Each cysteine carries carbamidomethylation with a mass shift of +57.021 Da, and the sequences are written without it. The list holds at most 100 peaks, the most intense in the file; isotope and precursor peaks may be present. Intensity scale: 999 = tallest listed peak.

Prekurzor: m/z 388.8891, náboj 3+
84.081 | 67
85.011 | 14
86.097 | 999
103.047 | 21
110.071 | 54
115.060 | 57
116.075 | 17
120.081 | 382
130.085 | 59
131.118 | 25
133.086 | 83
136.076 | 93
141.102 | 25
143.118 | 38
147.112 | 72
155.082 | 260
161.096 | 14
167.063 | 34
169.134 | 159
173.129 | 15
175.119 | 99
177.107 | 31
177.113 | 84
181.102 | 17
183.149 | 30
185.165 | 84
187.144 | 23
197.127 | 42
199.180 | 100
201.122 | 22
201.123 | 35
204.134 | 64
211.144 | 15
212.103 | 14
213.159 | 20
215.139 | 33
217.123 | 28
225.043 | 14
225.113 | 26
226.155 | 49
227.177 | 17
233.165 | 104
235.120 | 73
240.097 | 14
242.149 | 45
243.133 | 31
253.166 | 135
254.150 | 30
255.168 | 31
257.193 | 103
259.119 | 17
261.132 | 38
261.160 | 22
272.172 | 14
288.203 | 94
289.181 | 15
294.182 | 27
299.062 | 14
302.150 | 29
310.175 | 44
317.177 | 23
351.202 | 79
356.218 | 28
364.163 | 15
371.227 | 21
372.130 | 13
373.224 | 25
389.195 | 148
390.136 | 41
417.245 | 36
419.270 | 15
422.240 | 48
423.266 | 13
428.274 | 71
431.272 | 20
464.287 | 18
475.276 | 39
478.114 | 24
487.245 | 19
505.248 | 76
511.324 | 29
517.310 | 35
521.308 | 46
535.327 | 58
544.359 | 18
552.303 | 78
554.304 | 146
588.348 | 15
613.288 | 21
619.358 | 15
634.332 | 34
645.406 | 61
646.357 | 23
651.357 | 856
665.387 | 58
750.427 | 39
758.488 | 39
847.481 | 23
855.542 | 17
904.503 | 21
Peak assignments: y1 +R 175.119, y2 +L 288.203, y3 +E 417.245, y4 +H 554.304, y5 +P 651.357, y6 +V 750.427, y7 +P 847.481, y8 +G 904.503, b2 +IF 261.160, y5-17 634.332, y5-18^2 317.177, a2 233.165, GP internal 155.082, PV-28 internal 169.134, PV internal 197.127, EL-28 internal 215.139, PH internal 235.120, EL internal 243.133, GPV internal 254.150, PVP internal 294.182, FGP internal 302.150, GPVP internal 351.202, PHE internal 364.163, immonium L/I 86.097, immonium H 110.071, immonium F 120.081
Peptide call: IFGPVPHELR - near certain, 99%
Modifications: none; Calculated mass: 1163.6451 Da; Precursor error: +0.3 ppm; Intensity explained: 56%; Bonds covered: 8 of 9; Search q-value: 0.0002; Measured neutral mass: 1163.645 Da; Order taken from the database: I1-F2

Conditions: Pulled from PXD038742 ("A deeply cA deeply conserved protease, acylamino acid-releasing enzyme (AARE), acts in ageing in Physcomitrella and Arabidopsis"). Recorded for this sample: organism: Physcomitrella patens. The enzyme used for digestion was trypsin. Note that the instrument was Q Exactive.